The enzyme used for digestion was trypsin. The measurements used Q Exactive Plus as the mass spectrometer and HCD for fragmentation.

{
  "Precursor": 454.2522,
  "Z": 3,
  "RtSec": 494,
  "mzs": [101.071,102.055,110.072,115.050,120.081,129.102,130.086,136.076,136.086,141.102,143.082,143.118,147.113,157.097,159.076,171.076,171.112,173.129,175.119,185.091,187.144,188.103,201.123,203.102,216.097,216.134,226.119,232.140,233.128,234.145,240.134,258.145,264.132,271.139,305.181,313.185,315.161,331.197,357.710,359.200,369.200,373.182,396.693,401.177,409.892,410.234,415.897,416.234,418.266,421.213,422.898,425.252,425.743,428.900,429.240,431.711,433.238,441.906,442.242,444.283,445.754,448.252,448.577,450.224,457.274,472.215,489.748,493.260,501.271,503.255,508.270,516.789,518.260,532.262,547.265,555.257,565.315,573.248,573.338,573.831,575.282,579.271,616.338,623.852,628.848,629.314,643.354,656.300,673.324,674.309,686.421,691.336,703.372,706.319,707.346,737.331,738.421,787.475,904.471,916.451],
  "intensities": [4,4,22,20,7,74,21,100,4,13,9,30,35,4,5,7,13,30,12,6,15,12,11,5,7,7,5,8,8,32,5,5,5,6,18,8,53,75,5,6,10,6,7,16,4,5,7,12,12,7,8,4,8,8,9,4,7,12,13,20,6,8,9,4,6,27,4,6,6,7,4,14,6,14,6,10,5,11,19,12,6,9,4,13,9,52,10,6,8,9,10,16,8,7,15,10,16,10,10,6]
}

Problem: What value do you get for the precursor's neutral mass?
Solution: With 1.00728 as the proton mass, (m/z − 1.00728) × 3 = 1359.735 Da.

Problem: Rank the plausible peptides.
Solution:
  NTIKDEK[GG]IASK	secure

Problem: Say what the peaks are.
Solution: {"102.055": "immonium E", "129.102": "y1-H2O+", "130.086": "y1-NH3+", "147.113": "y1+", "188.103": "a2+", "201.123": "y4-NH3++", "216.097": "b2+", "216.134": "y2-H2O+", "234.145": "y2+", "305.181": "y3+", "418.266": "y4+", "448.252": "p-H2O+++", "448.577": "p-NH3+++", "457.274": "b4+", "508.270": "y8-NH3++", "516.789": "y8++", "623.852": "y10++", "904.471": "y7+"}

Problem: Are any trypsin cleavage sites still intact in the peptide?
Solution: 1 (after K4).

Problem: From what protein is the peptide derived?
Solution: Heat shock 70 kDa protein 4 (HSP70-4, Q9LHA8), residues 557 to 567 (shared; other genes: 1).

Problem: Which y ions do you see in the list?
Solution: y1, y2, y3, y4, y7, y8 and y10.